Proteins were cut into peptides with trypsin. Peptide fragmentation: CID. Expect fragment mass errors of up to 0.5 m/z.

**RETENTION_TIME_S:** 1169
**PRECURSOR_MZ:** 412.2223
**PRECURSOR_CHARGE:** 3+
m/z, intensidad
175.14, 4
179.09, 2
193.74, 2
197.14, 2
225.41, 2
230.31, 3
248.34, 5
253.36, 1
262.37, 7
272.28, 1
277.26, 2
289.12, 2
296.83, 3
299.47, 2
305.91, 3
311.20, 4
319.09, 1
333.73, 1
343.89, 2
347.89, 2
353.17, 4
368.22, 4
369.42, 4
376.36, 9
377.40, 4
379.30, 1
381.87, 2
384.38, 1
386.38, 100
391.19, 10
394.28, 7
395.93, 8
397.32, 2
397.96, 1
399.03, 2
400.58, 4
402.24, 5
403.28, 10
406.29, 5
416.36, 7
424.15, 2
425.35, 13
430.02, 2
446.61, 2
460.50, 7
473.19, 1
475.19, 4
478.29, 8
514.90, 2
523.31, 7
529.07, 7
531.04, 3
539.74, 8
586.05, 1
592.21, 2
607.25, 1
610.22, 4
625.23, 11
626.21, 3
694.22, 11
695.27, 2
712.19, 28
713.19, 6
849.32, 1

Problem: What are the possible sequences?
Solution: (tmt)-FTFSHPNR (firm)

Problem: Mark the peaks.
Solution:
175.14: y1
262.37: y4++
289.12: y2
305.91: y5++
368.22: y3-H2O
386.38: y3
425.35: b5++
478.29: b2
523.31: y4
610.22: y5
625.23: b3
626.21: b3 M+1
712.19: b4
713.19: b4 M+1

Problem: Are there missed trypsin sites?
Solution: Count: 0.

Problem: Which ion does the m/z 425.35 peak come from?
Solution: The m/z 425.35 peak is b5++, meaning the first 5 residues (FTFSH), charge 2+.

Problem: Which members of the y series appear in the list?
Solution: y1, y2, y3, y4 and y5.

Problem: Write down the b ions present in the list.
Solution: b2, b3, b4 and b5.